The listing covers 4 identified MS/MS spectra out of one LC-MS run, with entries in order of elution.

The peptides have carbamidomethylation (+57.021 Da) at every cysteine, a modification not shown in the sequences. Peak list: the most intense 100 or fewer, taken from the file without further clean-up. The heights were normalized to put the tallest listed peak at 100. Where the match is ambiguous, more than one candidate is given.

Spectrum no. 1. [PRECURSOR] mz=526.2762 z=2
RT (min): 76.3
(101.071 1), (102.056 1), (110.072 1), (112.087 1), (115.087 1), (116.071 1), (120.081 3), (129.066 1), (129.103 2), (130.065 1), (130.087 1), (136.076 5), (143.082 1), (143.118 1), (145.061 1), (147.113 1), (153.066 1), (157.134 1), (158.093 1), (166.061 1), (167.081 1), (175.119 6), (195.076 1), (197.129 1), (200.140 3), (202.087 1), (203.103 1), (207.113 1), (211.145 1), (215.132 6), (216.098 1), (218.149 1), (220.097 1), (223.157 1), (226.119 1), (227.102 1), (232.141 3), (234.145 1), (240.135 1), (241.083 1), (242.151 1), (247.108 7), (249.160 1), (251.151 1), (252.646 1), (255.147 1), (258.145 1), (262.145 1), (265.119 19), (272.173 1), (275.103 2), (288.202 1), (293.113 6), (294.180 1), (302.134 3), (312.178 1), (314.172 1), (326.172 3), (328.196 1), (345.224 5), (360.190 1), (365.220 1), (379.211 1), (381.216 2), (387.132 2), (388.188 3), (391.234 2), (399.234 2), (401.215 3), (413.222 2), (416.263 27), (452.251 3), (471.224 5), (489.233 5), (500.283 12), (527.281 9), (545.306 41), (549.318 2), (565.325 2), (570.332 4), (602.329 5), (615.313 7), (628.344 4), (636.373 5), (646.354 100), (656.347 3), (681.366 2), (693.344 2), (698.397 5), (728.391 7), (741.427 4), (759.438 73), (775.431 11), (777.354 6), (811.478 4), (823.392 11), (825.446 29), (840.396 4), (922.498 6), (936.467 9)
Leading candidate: EYLTEALGR (0.99)
Identified fragments: a1 at 102.056 | Imm-R-NH3 at 112.087 | Imm-Y at 136.076 | y1-NH3 at 158.093 | y1 at 175.119 | y2 at 232.141 | int ALG at 242.151 | a2 at 265.119 | b2-H2O at 275.103 | b2 at 293.113 | int TEA at 302.134 | int EAL at 314.172 | y3-NH3 at 328.196 | y3 at 345.224 | b3-H2O at 388.188 | y4-NH3 at 399.234 | y4 at 416.263 | b4-H2O at 489.233 | y5 at 545.306 | y6-H2O at 628.344 | y6 at 646.354 | y7-H2O at 741.427 | y7 at 759.438 | y8 at 922.498
Apparently also in the isolation window: NLPLDVPER, charge 2, m/z 526.79; its peaks: y3 at 401.215 | y4 at 500.283 | y5 at 615.313 | y6 at 728.391 | y7 at 825.446

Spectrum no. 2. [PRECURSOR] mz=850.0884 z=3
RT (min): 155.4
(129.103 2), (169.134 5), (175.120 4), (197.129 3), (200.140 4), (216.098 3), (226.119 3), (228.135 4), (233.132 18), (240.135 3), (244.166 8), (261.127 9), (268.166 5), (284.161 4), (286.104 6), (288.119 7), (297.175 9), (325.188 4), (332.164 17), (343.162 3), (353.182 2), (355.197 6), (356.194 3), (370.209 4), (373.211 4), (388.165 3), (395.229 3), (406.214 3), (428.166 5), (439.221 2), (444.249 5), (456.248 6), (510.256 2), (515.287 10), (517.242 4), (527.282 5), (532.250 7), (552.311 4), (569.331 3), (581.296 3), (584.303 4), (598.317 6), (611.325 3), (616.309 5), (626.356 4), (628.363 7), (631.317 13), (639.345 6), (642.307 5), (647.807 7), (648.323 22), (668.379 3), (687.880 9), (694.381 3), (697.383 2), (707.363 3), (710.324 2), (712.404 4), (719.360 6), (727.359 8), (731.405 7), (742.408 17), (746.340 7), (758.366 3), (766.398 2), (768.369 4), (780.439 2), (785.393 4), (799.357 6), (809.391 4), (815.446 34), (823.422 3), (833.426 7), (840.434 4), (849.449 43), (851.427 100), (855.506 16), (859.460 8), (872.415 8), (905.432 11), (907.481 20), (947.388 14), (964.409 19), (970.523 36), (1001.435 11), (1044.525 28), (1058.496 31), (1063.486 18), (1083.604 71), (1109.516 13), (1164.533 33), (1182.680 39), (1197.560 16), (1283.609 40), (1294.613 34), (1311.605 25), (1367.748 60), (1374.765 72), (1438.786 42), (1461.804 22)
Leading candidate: TADICSSPSPASPAALFRPSAMSVK (0.90)
Identified fragments: y1-H2O at 129.103 | b3 at 288.119 | y12^2 at 639.345 | y13^2 at 687.880 | y14^2 at 731.405 | y16^2 at 815.446 | y18^2 at 907.481 | y13 at 1374.765 | y14 at 1461.804
Apparently also in the isolation window: M[Oxidation]IAGQVLDINLAAEPK, charge 2, m/z 849.96; its peaks: y2 at 244.166 | b2 at 261.127 | b3 at 332.164 | y3 at 373.211 | y4 at 444.249 | y5 at 515.287 | b5 at 517.242 | y7 at 742.408 | y9 at 970.523 | y10 at 1083.604 | y11 at 1182.680 | y13 at 1367.748 | y14 at 1438.786

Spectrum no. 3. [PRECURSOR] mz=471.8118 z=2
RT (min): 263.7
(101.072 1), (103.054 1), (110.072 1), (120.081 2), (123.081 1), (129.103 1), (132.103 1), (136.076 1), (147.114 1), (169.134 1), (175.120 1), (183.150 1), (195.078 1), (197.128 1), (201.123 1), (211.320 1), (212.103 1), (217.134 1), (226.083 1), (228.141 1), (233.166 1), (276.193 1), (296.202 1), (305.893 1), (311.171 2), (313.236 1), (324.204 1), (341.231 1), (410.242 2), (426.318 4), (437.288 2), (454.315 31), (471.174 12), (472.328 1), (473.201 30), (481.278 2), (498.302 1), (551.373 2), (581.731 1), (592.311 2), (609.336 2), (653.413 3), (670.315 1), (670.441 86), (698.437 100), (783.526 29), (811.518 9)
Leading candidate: RAIIPFIL (0.99)
Identified fragments: Imm-F at 120.081 | y1 at 132.103 | a3 at 313.236 | b3-NH3 at 324.204 | b3 at 341.231 | a4 at 426.318 | b4-NH3 at 437.288 | b4 at 454.315 | b5 at 551.373 | a6 at 670.441 | b6 at 698.437 | a7 at 783.526 | b7 at 811.518

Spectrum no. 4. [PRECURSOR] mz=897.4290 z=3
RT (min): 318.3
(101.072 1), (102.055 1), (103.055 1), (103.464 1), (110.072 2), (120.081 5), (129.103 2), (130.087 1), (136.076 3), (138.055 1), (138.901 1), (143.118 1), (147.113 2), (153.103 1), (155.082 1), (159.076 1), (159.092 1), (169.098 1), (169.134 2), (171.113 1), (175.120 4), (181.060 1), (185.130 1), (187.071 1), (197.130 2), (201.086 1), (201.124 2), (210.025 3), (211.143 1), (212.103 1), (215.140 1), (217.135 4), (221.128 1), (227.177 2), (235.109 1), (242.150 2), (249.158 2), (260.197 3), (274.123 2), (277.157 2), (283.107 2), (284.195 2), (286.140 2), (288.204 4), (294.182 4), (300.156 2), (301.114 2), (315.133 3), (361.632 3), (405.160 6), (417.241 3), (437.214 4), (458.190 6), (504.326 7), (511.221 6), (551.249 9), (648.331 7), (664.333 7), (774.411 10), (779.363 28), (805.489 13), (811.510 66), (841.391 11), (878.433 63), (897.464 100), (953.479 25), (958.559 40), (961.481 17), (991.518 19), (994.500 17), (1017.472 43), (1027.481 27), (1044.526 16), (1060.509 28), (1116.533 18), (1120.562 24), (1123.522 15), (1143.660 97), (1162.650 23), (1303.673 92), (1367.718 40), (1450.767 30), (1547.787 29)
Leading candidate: EGAAEALAAGADIAEFSVGGM[Oxidation]DFSLFK (0.90)
Identified fragments: a1 at 102.055 | Imm-F at 120.081 | y1-H2O at 129.103 | y1-NH3 at 130.087 | y1 at 147.113 | a2 at 159.076 | b2 at 187.071 | y2-NH3 at 277.157 | y2 at 294.182 | b5 at 458.190 | b6-H2O at 511.221 | b10 at 841.391 | y9-CH4SO at 953.479 | y9 at 1017.472 | b12 at 1027.481 | y10 at 1116.533

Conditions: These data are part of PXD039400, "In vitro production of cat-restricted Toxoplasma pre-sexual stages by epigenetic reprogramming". Organisms in this study: Homo sapiens and Toxoplasma gondii RH. The peptides result from digestion with trypsin. The instrument was Q Exactive HF.